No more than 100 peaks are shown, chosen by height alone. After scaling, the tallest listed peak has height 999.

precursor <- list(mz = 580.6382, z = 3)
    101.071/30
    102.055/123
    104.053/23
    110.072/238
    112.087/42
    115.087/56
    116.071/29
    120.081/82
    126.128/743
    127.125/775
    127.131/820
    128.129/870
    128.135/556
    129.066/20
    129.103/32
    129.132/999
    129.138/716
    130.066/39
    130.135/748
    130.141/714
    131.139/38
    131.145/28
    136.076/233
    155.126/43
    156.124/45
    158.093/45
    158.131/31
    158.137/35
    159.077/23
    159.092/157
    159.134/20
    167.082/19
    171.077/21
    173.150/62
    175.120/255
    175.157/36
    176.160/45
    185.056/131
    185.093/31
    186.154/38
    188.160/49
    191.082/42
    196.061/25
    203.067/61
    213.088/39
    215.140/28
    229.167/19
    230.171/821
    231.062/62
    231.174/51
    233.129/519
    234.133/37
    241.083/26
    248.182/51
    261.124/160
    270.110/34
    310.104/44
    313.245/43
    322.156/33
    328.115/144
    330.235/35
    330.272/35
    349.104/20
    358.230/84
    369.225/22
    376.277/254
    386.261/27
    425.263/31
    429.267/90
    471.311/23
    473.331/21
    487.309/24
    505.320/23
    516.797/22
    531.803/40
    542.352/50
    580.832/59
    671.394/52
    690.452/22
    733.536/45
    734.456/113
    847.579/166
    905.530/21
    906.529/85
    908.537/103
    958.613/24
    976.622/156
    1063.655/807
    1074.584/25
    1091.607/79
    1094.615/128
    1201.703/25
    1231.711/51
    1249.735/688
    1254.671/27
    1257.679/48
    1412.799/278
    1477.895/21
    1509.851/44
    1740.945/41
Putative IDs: {"DDPYWSENK(+229.16)K(+229.16)": "99%"}
Chemical formula: C73[13C]8H120N16[15N]2O24; Calculated mass: 1738.8932 Da; Precursor mass error: -0.2 ppm; Matched intensity: 74%; Cleavages seen: 8 of 9; Protein: SAFB-like transcription modulator (SLTM, Q9NWH9); Taxon: Homo sapiens; Observed mass: 1738.893 Da; Order taken from the database: none
Ion assignments: imm E (102.055); reporter ion (126.128); reporter ion (127.125); reporter ion (127.131); reporter ion (128.129); reporter ion (128.135); reporter ion (129.132); reporter ion (129.138); reporter ion (130.135); reporter ion (130.141); reporter ion (131.139); reporter ion (131.145); imm Y (136.076); imm W (159.092); a2 (203.067); whole tag (230.171); b2 (231.062); whole tag iso1 (231.174); b3-H2O (310.104); b3 (328.115); y1 (376.277); y2 (733.536); y3 (847.579); y4-H2O (958.613); y4 (976.622); y5 (1063.655); y6 (1249.735); y7 (1412.799); y8 (1509.851)

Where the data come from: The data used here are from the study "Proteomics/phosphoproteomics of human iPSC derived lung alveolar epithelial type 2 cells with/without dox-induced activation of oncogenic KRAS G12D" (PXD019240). The biological source of the sample is Homo sapiens. Peptides were produced with trypsin as the protease. The instrument was Q Exactive HF-X. Processing: isotope clusters collapsed and converted to charge 1; other peaks left as measured.